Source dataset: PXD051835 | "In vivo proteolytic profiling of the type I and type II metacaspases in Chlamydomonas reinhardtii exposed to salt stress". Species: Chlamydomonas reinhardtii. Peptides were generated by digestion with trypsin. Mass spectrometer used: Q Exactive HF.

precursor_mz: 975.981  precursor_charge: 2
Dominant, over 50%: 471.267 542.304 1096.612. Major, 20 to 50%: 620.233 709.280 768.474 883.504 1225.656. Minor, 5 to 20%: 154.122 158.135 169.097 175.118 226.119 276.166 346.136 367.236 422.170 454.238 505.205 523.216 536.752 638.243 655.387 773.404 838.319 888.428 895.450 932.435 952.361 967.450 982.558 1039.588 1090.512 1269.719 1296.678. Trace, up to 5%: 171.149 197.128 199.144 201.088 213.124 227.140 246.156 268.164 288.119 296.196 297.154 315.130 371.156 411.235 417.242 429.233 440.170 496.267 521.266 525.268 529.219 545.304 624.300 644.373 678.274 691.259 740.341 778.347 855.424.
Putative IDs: {"QYFTDAEGGVDLLAPQAR": "near certain, 99%"}
Mods: none
Formula: C86H131N23O29
Intensity explained: 70%
Backbone bonds with an ion: 12 of 17
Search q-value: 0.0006
Protein's organism: Chlamydomonas reinhardtii
Measured neutral mass: 1949.947 Da
Annotated peaks: int AP (169.097), y1 (175.118), int AE (201.088), int PQ (226.119), y2 (246.156), int TDA (288.119), int APQ (297.154), int AEGG (315.130), b3-NH3 (422.170), y4-NH3 (454.238), y4 (471.267), b4-NH3 (523.216), y5 (542.304), b5-NH3 (638.243), y6 (655.387), b6-NH3 (709.280), y7 (768.474), b7-NH3 (838.319), y8 (883.504), b9-NH3 (952.361), y9 (982.558), y10 (1039.588), y11 (1096.612), y12 (1225.656), y13 (1296.678)